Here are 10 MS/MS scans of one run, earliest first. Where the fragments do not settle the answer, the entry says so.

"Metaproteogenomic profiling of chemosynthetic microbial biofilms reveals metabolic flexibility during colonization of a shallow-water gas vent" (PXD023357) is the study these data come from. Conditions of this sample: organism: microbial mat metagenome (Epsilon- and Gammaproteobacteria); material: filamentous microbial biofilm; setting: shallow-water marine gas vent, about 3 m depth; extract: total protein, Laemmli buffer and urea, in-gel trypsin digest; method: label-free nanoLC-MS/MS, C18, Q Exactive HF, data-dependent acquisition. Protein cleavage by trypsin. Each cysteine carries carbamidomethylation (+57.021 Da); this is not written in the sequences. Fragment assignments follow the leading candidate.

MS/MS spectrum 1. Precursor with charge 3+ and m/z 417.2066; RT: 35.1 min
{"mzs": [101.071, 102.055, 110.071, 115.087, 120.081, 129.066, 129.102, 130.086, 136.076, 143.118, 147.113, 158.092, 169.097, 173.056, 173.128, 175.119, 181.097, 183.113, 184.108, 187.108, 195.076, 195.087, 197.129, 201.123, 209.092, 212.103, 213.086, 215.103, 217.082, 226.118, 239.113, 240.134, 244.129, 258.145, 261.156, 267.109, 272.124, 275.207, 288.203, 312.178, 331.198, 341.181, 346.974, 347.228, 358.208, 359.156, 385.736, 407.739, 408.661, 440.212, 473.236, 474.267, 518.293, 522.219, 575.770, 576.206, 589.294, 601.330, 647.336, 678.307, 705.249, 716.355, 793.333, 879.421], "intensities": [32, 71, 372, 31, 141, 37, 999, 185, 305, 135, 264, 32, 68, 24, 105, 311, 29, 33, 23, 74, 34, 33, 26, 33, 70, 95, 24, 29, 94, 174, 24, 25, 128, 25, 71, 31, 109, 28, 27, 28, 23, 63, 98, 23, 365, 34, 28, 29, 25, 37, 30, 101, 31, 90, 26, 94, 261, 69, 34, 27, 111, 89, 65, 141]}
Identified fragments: 129.102 = y1-H2O, 130.086 = y1-NH3, 136.076 = imm. Y, 147.113 = y1, 187.108 = a2, 215.103 = b2, 244.129 = a3, 261.156 = y2, 272.124 = b3, 341.181 = y3-NH3, 358.208 = y3, 359.156 = int(DKD), 440.212 = y7++, 473.236 = y4, 522.219 = int(YDKD), 575.770 = y10++, 601.330 = y5, 716.355 = y6, 879.421 = y7
Call: VDGVYDKDPNK, 0.99

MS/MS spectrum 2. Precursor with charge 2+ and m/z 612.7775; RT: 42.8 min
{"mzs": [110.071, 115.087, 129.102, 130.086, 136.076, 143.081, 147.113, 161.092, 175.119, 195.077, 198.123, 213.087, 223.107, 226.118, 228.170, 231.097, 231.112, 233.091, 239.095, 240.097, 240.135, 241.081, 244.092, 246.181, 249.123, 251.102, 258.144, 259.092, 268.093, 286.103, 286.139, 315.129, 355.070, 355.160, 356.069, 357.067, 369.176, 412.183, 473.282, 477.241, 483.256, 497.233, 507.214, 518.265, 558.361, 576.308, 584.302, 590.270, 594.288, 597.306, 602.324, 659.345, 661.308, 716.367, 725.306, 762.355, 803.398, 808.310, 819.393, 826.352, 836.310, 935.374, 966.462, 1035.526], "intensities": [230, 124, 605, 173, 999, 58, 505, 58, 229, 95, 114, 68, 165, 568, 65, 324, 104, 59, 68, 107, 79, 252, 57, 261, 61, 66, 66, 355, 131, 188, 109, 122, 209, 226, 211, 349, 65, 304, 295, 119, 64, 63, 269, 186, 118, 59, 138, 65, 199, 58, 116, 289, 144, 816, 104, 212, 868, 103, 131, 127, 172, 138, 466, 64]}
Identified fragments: 136.076 = imm. Y, 175.119 = y1, 231.097 = a2, 241.081 = b2-H2O, 244.092 = int(GGE), 259.092 = b2, 315.129 = int(EGQ), 473.282 = y4, 602.324 = y5, 659.345 = y6, 716.367 = y7, 803.398 = y8, 966.462 = y9
Call: EEYSGGEGQLR, 0.98

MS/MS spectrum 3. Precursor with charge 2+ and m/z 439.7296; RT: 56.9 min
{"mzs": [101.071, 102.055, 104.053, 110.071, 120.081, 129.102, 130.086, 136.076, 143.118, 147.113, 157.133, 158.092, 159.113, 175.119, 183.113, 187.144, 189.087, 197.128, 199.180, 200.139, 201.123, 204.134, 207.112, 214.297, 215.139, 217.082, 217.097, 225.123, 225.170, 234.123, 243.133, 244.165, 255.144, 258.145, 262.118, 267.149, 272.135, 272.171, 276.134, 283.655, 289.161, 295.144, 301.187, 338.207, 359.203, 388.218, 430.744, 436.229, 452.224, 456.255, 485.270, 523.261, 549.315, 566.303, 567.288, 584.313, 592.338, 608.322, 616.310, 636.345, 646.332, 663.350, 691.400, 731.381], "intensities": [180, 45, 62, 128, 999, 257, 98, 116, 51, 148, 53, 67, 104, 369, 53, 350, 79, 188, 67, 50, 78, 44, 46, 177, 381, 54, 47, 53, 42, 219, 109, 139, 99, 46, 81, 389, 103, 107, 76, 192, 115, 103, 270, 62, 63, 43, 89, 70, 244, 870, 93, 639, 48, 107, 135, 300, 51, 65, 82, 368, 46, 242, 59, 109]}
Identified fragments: 101.071 = imm. Q, 120.081 = imm. F, 158.092 = y1-NH3, 175.119 = y1, 255.144 = y2-NH3, 267.149 = a2, 272.171 = y2, 283.655 = y5-H2O++, 295.144 = b2, 359.203 = y3, 456.255 = y4, 566.303 = y5-H2O, 567.288 = y5-NH3, 584.313 = y5, 731.381 = y6
Call: FFQPSPR, 0.95

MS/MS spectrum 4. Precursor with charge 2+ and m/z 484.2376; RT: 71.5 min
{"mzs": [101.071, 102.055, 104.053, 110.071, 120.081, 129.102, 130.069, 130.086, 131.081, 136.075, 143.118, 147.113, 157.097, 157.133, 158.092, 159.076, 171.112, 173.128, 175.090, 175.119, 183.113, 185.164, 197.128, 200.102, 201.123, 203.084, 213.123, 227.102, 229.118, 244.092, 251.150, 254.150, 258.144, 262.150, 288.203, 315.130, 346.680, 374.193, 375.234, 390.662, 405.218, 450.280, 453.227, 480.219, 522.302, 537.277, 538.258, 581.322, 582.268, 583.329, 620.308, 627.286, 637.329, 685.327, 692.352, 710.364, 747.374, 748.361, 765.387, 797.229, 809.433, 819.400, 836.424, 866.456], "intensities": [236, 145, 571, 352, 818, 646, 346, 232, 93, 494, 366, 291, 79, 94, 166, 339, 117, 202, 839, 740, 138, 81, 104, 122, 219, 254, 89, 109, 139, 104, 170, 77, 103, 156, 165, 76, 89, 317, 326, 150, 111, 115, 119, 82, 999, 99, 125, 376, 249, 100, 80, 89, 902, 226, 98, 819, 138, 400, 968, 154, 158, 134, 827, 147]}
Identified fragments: 101.071 = imm. Q, 104.053 = imm. M, 120.081 = imm. F, 158.092 = y1-NH3, 173.128 = int(SL-CO), 175.090 = a2, 175.119 = y1, 183.113 = int(SL-H2O), 200.102 = int(AQ), 201.123 = int(SL), 203.084 = b2, 244.092 = int(QD), 288.203 = y2, 315.130 = int(AQD), 374.193 = y6-H2O++, 375.234 = y3, 522.302 = y4, 620.308 = y5-NH3, 637.329 = y5, 747.374 = y6-H2O, 748.361 = y6-NH3, 765.387 = y6, 819.400 = y7-NH3, 836.424 = y7
Call: MAQDFSLR, 0.99

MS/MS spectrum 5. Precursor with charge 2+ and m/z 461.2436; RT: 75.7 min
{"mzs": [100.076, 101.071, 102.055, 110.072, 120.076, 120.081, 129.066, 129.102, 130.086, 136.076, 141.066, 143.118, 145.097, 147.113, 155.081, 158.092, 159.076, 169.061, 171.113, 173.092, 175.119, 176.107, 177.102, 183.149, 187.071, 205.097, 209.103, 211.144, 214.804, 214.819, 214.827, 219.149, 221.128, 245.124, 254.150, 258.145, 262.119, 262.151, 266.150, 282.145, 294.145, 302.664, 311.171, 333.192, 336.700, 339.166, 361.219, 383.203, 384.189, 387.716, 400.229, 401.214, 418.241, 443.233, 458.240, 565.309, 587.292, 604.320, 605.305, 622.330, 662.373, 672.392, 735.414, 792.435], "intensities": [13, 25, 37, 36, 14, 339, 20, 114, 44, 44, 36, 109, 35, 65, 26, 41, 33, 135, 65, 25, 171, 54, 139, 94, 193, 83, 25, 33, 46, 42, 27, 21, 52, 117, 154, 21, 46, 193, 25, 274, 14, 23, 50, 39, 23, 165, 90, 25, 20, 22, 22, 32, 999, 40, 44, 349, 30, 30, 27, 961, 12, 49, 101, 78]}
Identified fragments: 102.055 = a1, 120.081 = imm. F, 129.102 = y1-H2O, 130.086 = y1-NH3, 143.118 = int(GL-CO), 147.113 = y1, 159.076 = a2, 169.061 = b2-H2O, 171.113 = int(GL), 177.102 = int(FG-CO), 187.071 = b2, 205.097 = int(FG), 282.145 = b3-H2O, 302.664 = y5-H2O++, 387.716 = y7-H2O++, 400.229 = y3-H2O, 401.214 = y3-NH3, 418.241 = y3, 458.240 = y4-NH3, 604.320 = y5-H2O, 605.305 = y5-NH3, 622.330 = y5, 735.414 = y6, 792.435 = y7
Call: EGLFGRDK, 0.85

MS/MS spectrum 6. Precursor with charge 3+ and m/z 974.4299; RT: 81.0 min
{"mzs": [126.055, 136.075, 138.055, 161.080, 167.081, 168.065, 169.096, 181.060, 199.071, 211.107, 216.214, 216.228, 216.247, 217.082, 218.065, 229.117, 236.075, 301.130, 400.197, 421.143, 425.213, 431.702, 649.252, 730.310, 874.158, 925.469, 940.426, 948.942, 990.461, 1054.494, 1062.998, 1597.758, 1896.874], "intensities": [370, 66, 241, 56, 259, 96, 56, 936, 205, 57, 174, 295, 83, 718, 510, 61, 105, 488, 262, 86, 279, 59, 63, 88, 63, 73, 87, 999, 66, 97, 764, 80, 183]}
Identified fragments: none
Call: not identified

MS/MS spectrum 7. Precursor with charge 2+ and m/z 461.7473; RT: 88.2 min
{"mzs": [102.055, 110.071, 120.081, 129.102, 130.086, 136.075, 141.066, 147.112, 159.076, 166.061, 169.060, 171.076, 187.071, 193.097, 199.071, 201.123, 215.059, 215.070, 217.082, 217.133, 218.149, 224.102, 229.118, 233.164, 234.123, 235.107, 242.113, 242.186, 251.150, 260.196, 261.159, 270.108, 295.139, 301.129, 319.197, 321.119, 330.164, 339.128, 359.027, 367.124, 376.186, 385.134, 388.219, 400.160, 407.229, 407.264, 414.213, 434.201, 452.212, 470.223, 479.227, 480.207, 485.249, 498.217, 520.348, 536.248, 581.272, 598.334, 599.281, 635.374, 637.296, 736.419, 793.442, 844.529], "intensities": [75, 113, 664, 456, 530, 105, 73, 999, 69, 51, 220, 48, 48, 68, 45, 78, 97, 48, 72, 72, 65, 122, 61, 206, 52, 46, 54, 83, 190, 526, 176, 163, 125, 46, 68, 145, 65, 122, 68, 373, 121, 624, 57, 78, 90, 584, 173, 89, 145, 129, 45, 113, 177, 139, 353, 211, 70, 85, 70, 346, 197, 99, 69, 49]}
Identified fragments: 102.055 = a1, 120.081 = imm. F, 129.102 = y1-H2O, 130.086 = y1-NH3, 147.112 = y1, 159.076 = a2, 169.060 = b2-H2O, 187.071 = b2, 199.071 = int(TD-H2O), 201.123 = int(DL-CO), 217.082 = int(TD), 229.118 = int(DL), 233.164 = int(LF-CO), 242.186 = y2-H2O, 260.196 = y2, 261.159 = int(LF), 270.108 = b3-H2O, 330.164 = int(TDL), 376.186 = int(DLF), 385.134 = b4-H2O, 388.219 = y7-H2O++, 407.264 = y3, 498.217 = b5-H2O, 520.348 = y4, 635.374 = y5, 736.419 = y6, 793.442 = y7
Call: EGTDLFLK, 0.99

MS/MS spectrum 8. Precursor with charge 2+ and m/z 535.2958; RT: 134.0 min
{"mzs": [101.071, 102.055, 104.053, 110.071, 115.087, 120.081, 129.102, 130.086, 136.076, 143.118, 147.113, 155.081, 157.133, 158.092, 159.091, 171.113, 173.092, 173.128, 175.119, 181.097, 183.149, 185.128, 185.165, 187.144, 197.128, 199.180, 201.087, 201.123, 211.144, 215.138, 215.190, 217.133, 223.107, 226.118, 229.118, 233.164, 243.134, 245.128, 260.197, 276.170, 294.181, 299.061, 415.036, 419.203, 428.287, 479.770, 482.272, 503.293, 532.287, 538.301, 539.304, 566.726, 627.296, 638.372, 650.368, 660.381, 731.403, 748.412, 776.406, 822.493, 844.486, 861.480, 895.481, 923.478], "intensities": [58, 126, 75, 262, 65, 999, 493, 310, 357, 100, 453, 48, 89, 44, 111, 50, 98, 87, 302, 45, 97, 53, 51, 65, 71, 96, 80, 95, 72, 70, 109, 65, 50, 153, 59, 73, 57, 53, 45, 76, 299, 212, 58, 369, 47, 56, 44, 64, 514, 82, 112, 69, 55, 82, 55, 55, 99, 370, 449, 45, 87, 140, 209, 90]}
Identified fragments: 120.081 = imm. F, 129.102 = y1-H2O, 130.086 = y1-NH3, 147.113 = y1, 183.149 = int(IP-CO), 201.123 = int(DI-CO), 211.144 = int(IP), 217.133 = int(PF-CO), 229.118 = int(DI), 245.128 = int(PF), 276.170 = y2-H2O, 294.181 = y2, 419.203 = b3, 532.287 = b4, 538.301 = y4, 748.412 = a6, 776.406 = b6, 895.481 = a7, 923.478 = b7
Call: RFDIPFFK, 0.65

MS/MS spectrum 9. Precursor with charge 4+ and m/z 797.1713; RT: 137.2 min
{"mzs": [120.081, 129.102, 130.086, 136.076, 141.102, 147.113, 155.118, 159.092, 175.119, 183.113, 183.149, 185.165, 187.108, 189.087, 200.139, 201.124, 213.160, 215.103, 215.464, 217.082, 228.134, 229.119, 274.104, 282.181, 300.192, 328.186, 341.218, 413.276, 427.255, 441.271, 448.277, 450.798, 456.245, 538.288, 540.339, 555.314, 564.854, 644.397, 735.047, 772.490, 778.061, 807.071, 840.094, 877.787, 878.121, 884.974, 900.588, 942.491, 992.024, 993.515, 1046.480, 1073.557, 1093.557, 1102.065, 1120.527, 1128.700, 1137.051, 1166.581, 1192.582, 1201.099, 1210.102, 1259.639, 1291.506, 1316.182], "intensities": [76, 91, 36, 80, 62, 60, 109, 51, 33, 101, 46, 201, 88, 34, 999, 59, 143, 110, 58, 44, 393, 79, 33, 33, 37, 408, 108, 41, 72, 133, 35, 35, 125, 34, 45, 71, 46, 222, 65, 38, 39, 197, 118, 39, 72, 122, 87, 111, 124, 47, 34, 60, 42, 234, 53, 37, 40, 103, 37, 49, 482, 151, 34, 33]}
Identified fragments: none
Call: unidentified

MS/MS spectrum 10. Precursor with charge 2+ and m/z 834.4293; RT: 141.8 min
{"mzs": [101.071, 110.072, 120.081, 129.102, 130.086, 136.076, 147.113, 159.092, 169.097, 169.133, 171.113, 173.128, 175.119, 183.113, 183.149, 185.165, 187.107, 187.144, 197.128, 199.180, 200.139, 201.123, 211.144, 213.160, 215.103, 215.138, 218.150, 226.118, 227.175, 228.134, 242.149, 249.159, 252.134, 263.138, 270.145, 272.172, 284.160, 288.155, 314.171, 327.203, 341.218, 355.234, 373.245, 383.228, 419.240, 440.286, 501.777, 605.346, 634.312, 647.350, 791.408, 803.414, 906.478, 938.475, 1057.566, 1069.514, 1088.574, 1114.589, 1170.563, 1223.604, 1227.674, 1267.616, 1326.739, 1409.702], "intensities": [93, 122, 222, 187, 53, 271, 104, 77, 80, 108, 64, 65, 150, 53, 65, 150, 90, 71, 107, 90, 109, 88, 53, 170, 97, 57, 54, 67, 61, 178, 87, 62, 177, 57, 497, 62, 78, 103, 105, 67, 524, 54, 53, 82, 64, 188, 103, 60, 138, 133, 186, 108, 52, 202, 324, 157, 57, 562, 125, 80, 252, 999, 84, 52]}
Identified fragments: 120.081 = imm. F, 169.097 = b2-H2O, 175.119 = y1, 187.107 = b2, 270.145 = b3-H2O, 288.155 = b3, 383.228 = b4-H2O, 605.346 = y5, 634.312 = y11++, 791.408 = y7, 938.475 = y8, 1069.514 = y9, 1170.563 = y10, 1267.616 = y11
Call: VSTLPTMFGESIVMR, 0.99